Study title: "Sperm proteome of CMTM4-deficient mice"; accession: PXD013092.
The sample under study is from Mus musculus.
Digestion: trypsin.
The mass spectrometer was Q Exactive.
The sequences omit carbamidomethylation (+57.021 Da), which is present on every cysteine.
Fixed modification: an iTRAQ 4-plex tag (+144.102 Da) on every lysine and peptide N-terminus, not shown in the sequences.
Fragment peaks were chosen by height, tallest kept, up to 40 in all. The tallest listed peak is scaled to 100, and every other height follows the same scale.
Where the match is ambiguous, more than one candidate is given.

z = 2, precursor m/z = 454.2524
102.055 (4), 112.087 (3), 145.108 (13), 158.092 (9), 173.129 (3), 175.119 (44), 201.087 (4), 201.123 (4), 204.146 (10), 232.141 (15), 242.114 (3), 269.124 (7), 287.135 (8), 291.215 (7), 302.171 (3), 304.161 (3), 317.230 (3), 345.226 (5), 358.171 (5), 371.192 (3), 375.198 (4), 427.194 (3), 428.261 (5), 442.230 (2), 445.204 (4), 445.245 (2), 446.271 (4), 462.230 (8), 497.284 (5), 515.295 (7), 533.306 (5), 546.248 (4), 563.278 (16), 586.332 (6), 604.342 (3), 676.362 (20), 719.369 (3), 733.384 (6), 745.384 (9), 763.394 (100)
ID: SLTSAER 99%
Modifications: only the fixed ones | Molecular formula: C34[13C]3H66N11[15N]O14 | Calculated mass: 906.4892 Da | Precursor mass error: +1.1 ppm | Intensity explained: 60% | Bonds covered: 6 of 6 | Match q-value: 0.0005 | Precursor neutral mass: 906.490 Da | Order taken from the database: none
Labelled peaks: 102.06 imm E, 112.09 imm R-NH3, 145.11 intact tag, 158.09 y1-NH3+, 175.12 y1+, 201.09 AE internal, 204.15 a1+, 232.14 b1+, 287.14 y2-NH3+, 302.17 LTS internal, 304.16 y2+, 317.23 a2+, 345.23 b2+, 358.17 y3-NH3+, 375.20 y3+, 428.26 b3-H2O+, 445.20 y4-NH3+, 445.25 parent-H2O++, 446.27 b3+, 462.23 y4+, 515.30 b4-H2O+, 533.31 b4+, 546.25 y5-NH3+, 563.28 y5+, 586.33 b5-H2O+, 604.34 b5+, 676.36 y6+, 733.38 b6+